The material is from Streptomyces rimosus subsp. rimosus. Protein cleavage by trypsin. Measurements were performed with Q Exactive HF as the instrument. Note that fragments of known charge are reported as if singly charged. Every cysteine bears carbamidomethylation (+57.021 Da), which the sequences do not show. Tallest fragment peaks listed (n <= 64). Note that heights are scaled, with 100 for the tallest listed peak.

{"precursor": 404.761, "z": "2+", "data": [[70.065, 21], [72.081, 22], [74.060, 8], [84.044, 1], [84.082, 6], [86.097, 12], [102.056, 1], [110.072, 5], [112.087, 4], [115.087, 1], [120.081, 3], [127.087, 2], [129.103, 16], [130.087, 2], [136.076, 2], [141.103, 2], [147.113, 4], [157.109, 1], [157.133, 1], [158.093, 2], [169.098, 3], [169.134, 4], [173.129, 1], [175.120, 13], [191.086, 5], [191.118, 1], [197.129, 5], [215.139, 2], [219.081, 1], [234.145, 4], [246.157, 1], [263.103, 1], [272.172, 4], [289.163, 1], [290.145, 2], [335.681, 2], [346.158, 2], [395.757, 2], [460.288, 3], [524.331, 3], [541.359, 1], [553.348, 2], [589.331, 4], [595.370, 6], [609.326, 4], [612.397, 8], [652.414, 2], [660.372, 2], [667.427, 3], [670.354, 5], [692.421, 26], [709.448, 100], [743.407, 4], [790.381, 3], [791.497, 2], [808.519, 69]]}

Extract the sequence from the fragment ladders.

For the precursor at m/z 404.761 in charge state 2+, the neutral mass is 807.507 Da.

The y ladder begins at 19.018 (water plus a proton) and is read from the C-terminus:
y1 175.120: +156.102 = R
y2 272.172: +97.052 = P
y4 541.359: +269.187 = maybe L/I + R; order not shown
y5 612.397: +71.038 = A
y6 709.448: +97.051 = P
The last y ion falls 99.07 short of MH+, which corresponds to V

Putting the steps together: VPA{269.187}PR. This is not a full sequence.

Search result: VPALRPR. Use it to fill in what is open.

LR weighs 269.185, for the gap of 269.187.
Peptide mass: 807.508 Da (calculated).

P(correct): 98%
Peak labels:
* 175.120 = y1
* 272.172 = y2
* 541.359 = y4
* 612.397 = y5
* 709.448 = y6
* 197.129 = b2
* 157.109 = y1-H2O
* 158.093 = y1-NH3
* 524.331 = y4-NH3
* 595.370 = y5-NH3
* 692.421 = y6-NH3
* 169.134 = a2
* 395.757 = precursor-H2O²⁺
* 808.519 = precursor
* 141.103 = int. PA-CO
* 169.098 = int. PA
* 70.065 = immonium P
* 72.081 = immonium V
* 86.097 = immonium L/I
* 112.087 = immonium R-NH3